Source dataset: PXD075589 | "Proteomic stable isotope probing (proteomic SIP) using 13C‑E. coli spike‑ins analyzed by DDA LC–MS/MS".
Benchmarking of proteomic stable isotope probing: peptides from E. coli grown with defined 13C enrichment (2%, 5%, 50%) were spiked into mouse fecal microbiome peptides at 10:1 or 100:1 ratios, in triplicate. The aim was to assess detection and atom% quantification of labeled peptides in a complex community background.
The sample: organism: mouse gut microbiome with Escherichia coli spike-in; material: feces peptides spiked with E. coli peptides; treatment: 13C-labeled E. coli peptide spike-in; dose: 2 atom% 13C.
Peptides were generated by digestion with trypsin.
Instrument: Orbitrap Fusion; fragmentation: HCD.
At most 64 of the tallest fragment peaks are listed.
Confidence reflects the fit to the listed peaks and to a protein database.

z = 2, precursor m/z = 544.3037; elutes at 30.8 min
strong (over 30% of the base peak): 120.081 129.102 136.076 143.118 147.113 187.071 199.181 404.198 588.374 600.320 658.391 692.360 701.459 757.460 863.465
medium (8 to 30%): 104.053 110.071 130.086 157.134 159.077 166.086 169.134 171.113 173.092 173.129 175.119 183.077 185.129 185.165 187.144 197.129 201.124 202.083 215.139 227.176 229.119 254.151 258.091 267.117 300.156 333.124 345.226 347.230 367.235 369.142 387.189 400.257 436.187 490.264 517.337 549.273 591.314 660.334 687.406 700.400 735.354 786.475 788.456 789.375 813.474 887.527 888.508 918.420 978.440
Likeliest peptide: EAGEIAGLTVK - 99%
Mods: none; Molecular formula: C47H82N12O17; Theoretical neutral mass: 1086.5921 Da; Measured neutral mass: 1086.593 Da
Fragment ions: [(129.102, "y1-H2O"), (130.086, "y1-NH3"), (147.113, "y1"), (173.092, "a2"), (183.077, "b2-H2O"), (347.230, "y3"), (369.142, "b4-H2O"), (517.337, "y5"), (588.374, "y6"), (701.459, "y7"), (813.474, "y8-NH3"), (887.527, "y9")]